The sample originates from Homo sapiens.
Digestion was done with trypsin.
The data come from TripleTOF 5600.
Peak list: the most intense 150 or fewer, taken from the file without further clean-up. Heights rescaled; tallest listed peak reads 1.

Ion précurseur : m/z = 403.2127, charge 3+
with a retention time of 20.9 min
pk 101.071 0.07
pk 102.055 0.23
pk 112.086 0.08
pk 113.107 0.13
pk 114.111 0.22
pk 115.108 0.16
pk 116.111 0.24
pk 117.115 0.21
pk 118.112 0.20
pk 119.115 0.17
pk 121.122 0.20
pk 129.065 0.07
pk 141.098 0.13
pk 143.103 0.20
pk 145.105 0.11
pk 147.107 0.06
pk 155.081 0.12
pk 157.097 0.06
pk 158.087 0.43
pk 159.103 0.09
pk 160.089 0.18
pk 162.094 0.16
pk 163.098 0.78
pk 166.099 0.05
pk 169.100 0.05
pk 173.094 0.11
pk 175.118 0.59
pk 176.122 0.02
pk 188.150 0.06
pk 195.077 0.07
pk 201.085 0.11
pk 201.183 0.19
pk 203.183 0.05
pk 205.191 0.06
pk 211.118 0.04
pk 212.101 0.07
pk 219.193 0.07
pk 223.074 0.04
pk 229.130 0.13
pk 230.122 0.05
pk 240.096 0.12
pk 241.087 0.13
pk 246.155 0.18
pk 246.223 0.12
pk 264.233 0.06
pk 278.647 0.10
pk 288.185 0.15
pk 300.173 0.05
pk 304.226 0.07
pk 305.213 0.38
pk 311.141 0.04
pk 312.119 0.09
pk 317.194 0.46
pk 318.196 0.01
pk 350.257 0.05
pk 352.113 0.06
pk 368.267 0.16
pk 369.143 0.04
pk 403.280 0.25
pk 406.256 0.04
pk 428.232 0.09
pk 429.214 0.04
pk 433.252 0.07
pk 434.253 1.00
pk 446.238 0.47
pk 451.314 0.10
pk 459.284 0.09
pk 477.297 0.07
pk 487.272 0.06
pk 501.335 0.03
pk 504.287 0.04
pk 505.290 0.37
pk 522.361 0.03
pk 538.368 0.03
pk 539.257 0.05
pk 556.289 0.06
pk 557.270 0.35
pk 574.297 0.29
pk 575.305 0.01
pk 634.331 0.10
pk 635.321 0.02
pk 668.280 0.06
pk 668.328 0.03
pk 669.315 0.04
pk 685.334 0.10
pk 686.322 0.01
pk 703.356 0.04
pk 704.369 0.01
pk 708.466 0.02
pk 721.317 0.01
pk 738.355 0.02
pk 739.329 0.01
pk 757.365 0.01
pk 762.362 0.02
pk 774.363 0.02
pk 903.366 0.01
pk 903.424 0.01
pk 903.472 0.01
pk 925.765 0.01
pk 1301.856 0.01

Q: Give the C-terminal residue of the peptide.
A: Arginine, symbol R.

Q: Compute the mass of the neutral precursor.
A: Applying (m/z − 1.00728) × 3 yields 1206.616 Da.

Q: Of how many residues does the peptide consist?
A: It has 8 residues.

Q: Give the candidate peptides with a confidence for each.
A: [+304.2054]-EAEQEAAR (secure, 99%)

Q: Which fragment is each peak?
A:
175.118,y1 +R
246.155,y2 +A
317.194,y3 +A
159.103,y3^2
446.238,y4 +E
574.297,y5 +Q
774.363,y7 +AE
434.253,b1 +[+304.2054]-E
505.290,b2 +A
634.331,b3 +E
229.130,y2-NH3
428.232,y4-H2O
429.214,y4-NH3
556.289,y5-H2O
557.270,y5-NH3
278.647,y5-H2O^2
685.334,y6-H2O
487.272,b2-H2O
406.256,a1
477.297,a2
173.094,internal-AE-CO
201.085,internal-AE
101.071,Imm-Q
102.055,Imm-E
112.086,Imm-R-NH3
305.213,intact tag
113.107,reporter ion
114.111,reporter ion
115.108,reporter ion
116.111,reporter ion
117.115,reporter ion
118.112,reporter ion
119.115,reporter ion
121.122,reporter ion
176.122,y1 iso1
318.196,y3 iso1
575.305,y5 iso1

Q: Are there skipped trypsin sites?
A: Zero missed sites.

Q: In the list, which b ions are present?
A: b1, b2 and b3.

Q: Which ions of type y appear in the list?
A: y1, y2, y3, y4, y5 and y7.